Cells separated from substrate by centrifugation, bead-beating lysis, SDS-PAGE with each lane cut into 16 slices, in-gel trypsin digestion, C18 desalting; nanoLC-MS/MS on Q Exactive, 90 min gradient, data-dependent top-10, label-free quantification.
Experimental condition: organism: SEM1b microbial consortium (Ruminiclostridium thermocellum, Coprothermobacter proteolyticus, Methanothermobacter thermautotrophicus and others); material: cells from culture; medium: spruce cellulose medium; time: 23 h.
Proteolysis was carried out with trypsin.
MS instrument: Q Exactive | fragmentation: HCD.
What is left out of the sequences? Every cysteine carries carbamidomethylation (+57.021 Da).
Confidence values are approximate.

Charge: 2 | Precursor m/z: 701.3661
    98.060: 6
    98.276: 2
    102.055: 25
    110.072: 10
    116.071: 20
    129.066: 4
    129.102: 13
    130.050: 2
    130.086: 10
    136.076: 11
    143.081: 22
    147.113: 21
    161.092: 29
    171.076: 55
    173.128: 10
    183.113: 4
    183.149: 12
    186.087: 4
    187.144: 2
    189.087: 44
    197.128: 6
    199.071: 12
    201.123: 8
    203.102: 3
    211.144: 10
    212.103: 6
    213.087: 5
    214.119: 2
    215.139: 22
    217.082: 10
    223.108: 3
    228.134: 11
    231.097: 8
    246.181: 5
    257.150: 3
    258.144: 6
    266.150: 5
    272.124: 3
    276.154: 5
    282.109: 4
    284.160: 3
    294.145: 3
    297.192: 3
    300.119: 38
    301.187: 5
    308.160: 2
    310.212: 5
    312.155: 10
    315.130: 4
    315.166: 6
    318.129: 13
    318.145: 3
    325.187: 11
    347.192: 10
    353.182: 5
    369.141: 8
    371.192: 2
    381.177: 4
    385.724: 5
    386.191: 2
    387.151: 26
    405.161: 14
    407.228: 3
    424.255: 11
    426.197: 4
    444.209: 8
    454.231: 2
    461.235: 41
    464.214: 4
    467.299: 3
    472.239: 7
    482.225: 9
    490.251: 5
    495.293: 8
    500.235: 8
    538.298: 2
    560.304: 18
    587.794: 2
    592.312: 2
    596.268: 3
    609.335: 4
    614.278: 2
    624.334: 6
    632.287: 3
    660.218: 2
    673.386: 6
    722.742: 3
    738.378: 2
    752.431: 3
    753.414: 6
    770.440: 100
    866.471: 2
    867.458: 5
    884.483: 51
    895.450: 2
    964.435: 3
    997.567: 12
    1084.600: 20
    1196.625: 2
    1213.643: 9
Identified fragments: 147.113 [y1], 276.154 [y2], 347.192 [y3], 461.235 [y4], 560.304 [y5], 673.386 [y6], 770.440 [y7], 385.724 [y7++], 884.483 [y8], 997.567 [y9], 1084.600 [y10], 1213.643 [y11], 189.087 [b2], 318.129 [b3], 405.161 [b4], 632.287 [b6], 129.102 [y1-H2O], 130.086 [y1-NH3], 258.144 [y2-H2O], 444.209 [y4-NH3], 753.414 [y7-NH3], 867.458 [y8-NH3], 1196.625 [y11-NH3], 171.076 [b2-H2O], 300.119 [b3-H2O], 387.151 [b4-H2O], 500.235 [b5-H2O], 614.278 [b6-H2O], 161.092 [a2], 173.128 [int(SL-CO)], 183.113 [int(SL-H2O)], 183.149 [int(PL-CO)], 186.087 [int(NA)], 199.071 [int(ES-H2O)], 201.123 [int(SL)], 203.102 [int(TE-CO)], 211.144 [int(PL)], 212.103 [int(NP)], 213.087 [int(TE-H2O)], 214.119 [int(VN)], 217.082 [int(ES)], 228.134 [int(LN)], 231.097 [int(TE)], 310.212 [int(PLV)], 315.130 [int(NAQ(deam))], 315.166 [int(SLN)], 325.187 [int(LNP)], 424.255 [int(NPLV)], 495.293 [int(PLVNA)], 624.334 [int(PLVNAQ(deam))], 102.055 [imm. E]
Shortlist:
#1 STESLNPLVNAQ(deam)K | 0.99
Intensity explained: 75%
Cleavages seen: 11 of 12
Source protein: Glutamate dehydrogenase (COPRO5265_0158, B5Y6Y1)
Location: 2-14
Taxon: Coprothermobacter proteolyticus